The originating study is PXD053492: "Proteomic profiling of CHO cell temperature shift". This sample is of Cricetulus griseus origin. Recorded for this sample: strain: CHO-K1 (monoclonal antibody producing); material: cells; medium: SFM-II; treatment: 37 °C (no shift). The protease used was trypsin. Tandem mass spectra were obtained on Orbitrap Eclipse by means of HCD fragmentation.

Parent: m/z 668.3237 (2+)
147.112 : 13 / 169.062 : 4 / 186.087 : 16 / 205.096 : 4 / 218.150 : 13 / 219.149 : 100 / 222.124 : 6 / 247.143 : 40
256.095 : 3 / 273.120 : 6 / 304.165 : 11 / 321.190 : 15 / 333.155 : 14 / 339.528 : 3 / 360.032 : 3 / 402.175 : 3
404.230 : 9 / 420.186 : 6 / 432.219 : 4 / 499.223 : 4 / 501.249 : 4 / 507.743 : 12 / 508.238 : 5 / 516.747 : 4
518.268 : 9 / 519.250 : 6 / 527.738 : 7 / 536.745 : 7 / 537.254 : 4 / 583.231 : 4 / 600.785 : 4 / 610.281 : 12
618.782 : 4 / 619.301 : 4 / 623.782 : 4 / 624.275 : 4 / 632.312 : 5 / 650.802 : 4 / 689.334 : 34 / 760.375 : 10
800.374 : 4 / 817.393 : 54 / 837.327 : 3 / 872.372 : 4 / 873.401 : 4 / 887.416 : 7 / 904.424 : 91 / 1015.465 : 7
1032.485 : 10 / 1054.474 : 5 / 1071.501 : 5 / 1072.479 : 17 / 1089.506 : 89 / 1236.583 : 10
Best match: VFGQSGAGNNWAK
ID confidence: very high
Could also be: none close
PTMs: none
Bonds covered: 12 of 12
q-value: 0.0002
Observed mass: 1334.633 Da
Specificity: one end was not made by the enzyme
Residues whose order the peaks leave open: none
Fragment ions: y1 147.112; int. GQ 186.087; int. FG 205.096; y2 218.150; a2 219.149; b2 247.143; int. GQS 273.120; b3 304.165; int. FGQ 333.155; y3 404.230; int. FGQS 420.186; b4 432.219; b5-H2O 501.249; y10-H2O++ 507.743; y10-NH3++ 508.238; y10++ 516.747; y4 518.268; b5 519.250; y11-NH3++ 536.745; y12-NH3++ 610.281; y12++ 618.782; y5 632.312; y6 689.334; y7 760.375; b9-H2O 800.374; y8 817.393; y9-NH3 887.416; y9 904.424; y10-NH3 1015.465; y10 1032.485; y11-H2O 1071.501; y11-NH3 1072.479; y11 1089.506; y12 1236.583